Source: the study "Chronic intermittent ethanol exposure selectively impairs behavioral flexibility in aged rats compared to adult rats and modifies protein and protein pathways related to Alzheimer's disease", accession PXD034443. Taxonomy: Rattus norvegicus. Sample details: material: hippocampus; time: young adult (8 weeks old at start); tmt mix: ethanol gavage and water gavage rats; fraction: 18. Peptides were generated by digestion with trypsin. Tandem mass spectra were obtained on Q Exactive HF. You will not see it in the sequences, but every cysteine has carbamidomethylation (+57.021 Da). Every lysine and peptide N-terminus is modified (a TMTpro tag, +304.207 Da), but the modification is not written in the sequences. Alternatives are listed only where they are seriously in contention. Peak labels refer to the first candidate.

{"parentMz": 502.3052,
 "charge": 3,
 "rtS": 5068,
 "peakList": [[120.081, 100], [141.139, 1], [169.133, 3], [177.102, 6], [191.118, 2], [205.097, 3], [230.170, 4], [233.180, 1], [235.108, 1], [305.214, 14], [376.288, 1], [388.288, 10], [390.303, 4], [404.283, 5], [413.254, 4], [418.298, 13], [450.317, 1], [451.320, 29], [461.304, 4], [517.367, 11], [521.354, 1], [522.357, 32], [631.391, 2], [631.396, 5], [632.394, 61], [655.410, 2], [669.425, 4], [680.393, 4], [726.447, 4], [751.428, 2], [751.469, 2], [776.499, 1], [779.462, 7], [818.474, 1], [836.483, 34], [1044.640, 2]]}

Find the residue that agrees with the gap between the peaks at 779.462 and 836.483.
The distance between the peaks is 57.021, which fits the residue mass of glycine (G), 57.021.

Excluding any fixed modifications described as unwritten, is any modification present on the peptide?
Modifications to report: none.

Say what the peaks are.
m/z 451.320: y1 +K
m/z 522.357: y2 +A
m/z 669.425: y3 +F
m/z 726.447: y4 +G
m/z 418.298: b1 +L
m/z 517.367: b2 +V
m/z 632.394: b3 +D
m/z 779.462: b4 +F
m/z 836.483: b5 +G
m/z 818.474: b5-H2O
m/z 390.303: a1
m/z 751.469: a4
m/z 177.102: internal-FG-CO
m/z 205.097: internal-FG
m/z 120.081: Imm-F
m/z 305.214: tag ion

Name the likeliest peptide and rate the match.
LVDFGFAK - near certain

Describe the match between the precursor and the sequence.
From the calculated m/z, 502.3055, an error of -0.6 ppm follows.

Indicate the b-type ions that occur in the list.
b1, b2, b3, b4 and b5.

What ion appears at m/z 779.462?
m/z 779.462 is b4: the first 4 residues (LVDF), charge 1+.